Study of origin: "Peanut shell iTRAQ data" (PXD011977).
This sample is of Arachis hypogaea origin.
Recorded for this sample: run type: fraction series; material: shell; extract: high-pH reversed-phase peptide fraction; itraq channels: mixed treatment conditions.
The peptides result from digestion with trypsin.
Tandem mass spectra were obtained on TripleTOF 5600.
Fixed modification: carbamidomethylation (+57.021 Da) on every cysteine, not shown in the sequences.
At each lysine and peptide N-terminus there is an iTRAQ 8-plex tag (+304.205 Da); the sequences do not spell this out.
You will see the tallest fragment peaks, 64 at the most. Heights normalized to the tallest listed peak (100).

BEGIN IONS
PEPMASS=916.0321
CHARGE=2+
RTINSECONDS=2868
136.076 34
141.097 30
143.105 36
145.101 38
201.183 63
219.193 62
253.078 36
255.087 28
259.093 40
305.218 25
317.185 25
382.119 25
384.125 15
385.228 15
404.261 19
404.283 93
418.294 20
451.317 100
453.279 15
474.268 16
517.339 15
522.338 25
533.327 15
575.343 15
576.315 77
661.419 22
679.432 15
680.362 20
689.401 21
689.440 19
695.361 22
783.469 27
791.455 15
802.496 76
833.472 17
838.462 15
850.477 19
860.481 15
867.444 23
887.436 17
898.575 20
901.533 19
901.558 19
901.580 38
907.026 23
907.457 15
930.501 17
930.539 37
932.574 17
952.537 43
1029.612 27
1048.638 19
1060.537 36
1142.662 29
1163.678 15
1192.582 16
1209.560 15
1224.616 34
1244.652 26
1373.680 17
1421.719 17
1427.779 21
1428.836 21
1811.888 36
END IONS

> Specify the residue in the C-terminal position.
Lysine, i.e. K.

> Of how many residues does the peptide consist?
Peptide length = 11 residues.

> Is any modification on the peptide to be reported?
No reportable modification.

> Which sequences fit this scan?
VGDILVFNFAK, 0.99

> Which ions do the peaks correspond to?
b1 (404.283), y1 (451.317), internal LVFN (474.268), y2 (522.338), b3 (576.315), a4 (661.419), b4 (689.401), y4 (783.469), b5 (802.496), b6 (901.558), prec-H2O++ (907.026), y5 (930.539), y6 (1029.612), b7 (1048.638), y7 (1142.662), y10 (1427.779)

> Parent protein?
Phytocyanin domain-containing protein (Ahy_B01g055372, A0A445AW12), residues 200 to 210 (not unique: other genes encoding it, 1).

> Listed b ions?
b1, b3, b4, b5, b6 and b7.

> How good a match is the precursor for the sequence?
The calculated value is m/z 916.0505, and the resulting error is -20.1 ppm.

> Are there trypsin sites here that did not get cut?
It has none.